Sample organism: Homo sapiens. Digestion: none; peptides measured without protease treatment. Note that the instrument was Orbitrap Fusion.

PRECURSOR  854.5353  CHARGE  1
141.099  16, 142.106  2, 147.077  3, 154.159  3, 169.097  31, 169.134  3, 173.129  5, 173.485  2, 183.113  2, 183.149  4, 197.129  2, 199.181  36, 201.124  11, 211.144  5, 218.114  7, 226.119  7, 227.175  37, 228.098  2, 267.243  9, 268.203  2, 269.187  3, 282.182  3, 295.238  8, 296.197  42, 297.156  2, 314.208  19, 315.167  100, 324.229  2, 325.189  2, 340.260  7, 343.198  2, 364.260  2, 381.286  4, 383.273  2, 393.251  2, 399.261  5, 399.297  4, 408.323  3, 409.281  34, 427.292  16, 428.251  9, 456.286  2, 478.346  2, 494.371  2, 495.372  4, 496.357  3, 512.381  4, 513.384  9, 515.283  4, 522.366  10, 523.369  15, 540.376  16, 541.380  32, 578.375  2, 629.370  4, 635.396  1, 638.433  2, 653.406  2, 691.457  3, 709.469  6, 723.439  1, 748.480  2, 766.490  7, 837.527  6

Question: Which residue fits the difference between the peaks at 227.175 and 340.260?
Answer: The interval measures 113.085 and matches leucine or isoleucine (L/I), residue mass 113.084.

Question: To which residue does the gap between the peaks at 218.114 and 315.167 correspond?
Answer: The residue matching the gap of 97.053 is proline (P), residue mass 97.053.

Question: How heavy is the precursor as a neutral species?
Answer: 853.528 Da, from (m/z − 1.00728) × 1.

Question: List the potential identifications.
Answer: LLLSLPAGA
Assignment confidence: 0.99
Runners-up: n/a

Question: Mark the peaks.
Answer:
ion	m/z
y2	147.077
int. PA	169.097
int. LS-CO	173.129
int. LS-H2O	183.113
int. LP-CO	183.149
a2	199.181
int. LS	201.124
int. LP	211.144
y3	218.114
int. PAG	226.119
b2	227.175
int. LPA	282.182
int. LLS-H2O	296.197
y4-H2O	297.156
int. LLS	314.208
y4	315.167
b3	340.260
a4	399.297
b4-H2O	409.281
b4	427.292
y5	428.251
a5	512.381
y6	515.283
b5-H2O	522.366
b5	540.376
y8-H2O	723.439

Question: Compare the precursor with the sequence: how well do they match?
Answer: The calculated m/z comes out at 854.5346, for an error of +0.8 ppm.